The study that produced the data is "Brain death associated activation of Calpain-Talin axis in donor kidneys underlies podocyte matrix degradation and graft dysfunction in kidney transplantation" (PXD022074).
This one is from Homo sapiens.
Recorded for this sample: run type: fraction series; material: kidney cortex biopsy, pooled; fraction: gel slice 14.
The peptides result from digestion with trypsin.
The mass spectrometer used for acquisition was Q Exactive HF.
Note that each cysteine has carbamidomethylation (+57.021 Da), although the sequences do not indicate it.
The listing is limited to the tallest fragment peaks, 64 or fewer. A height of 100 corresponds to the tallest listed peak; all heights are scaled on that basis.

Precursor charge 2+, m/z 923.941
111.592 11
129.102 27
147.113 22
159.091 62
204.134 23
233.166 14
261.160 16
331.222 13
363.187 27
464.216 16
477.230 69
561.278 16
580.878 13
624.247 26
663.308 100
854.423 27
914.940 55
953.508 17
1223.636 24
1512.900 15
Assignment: [+42.0106]-AQDRIVEVNGVCMEGK (very weak)
Measured neutral mass: 1845.867 Da
Assigned peaks:
y1-H2O 129.102
y1 147.113
y2 204.134
y4 464.216
y5 624.247
prec-H2O²⁺ 914.940
b8 953.508
b11 1223.636